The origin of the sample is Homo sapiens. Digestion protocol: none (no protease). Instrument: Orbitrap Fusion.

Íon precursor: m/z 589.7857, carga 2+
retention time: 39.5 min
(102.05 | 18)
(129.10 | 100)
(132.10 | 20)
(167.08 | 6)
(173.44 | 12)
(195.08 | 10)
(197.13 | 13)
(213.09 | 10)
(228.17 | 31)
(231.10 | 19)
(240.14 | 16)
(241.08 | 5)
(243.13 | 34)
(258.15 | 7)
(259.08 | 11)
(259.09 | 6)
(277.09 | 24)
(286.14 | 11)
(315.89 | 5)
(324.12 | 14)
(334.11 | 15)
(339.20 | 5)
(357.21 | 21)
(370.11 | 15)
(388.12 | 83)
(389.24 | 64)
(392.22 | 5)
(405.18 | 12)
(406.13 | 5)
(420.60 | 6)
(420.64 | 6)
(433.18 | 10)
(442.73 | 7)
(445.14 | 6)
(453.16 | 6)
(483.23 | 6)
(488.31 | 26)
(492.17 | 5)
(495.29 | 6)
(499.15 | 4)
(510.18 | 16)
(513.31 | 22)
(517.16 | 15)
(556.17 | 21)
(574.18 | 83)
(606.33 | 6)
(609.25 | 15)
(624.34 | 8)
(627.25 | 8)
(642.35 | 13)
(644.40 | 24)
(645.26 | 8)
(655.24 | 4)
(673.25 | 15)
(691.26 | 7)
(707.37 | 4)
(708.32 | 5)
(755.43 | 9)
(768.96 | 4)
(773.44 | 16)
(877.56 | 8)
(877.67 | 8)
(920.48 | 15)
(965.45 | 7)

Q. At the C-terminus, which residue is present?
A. Leucine or isoleucine, written L/I.

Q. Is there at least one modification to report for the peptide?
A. Yes, it bears oxidation on M3.

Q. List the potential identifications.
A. EEM[+15.9949]EGVVKEL
Confidence: 0.99
Competing matches: none

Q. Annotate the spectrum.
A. 102.05 = a1 | 132.10 = y1 | 228.17 = internal VK | 231.10 = a2 | 240.14 = internal KE-18 | 241.08 = b2-18 | 243.13 = y2-18 | 258.15 = internal KE | 259.08 = internal EM[+15.9949]-18 | 259.09 = b2 | 277.09 = internal EM[+15.9949] | 286.14 = internal EGV | 334.11 = internal M[+15.9949]EG | 339.20 = internal VKE-18 | 357.21 = internal VKE | 388.12 = b3-18 | 389.24 = y3 | 406.13 = b3 | 433.18 = internal M[+15.9949]EGV | 488.31 = y4 | 517.16 = b4-18 | 574.18 = b5-18 | 644.40 = y6 | 673.25 = b6-18 | 691.26 = b6 | 755.43 = y7-18 | 773.44 = y7 | 920.48 = y8